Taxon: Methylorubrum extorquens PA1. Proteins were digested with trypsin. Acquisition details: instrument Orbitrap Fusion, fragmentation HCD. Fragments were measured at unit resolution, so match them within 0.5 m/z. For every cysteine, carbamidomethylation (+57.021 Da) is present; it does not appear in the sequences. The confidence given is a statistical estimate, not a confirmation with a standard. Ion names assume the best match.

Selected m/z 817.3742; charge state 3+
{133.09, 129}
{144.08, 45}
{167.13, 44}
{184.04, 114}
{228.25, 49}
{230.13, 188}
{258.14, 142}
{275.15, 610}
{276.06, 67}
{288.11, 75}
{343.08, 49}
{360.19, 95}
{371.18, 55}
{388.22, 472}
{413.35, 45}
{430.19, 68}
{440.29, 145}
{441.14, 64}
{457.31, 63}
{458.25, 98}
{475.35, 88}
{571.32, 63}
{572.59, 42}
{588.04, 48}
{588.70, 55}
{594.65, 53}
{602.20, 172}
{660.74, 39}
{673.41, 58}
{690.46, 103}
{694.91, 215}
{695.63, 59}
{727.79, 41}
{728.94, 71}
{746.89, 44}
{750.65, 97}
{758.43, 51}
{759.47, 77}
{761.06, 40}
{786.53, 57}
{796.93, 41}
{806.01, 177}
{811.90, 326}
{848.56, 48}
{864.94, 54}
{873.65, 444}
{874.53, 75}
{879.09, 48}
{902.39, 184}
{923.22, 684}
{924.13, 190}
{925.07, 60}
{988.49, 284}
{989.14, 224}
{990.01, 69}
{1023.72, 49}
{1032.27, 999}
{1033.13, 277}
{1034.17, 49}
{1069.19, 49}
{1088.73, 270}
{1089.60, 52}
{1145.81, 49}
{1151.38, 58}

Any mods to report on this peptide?
Negative.

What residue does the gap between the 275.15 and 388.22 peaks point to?
The step is 113.07; leucine or isoleucine (L/I) has residue mass 113.08 and matches it.

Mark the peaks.
1032.27: y17^2+
923.22: y15^2+
275.15: b2
388.22: b3
873.65: y14^2+
988.49: y16^2+
1088.73: y18^2+
258.14: b2-17
133.09: a1
690.46: y5
360.19: a3
475.35: b4
571.32: b10-18^2+
457.31: b4-18
673.41: y5-17
371.18: b3-17
1145.81: y19^2+

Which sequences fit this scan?
CNLSMVDLEPVEEEDDLMRR, high, 99%

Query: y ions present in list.
y5, y14, y15, y16, y17, y18 and y19.

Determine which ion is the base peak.
What appears at m/z 1032.27 is y17^2+, namely the last 17 residues (SMVDLEPVEEEDDLMRR), charge 2+.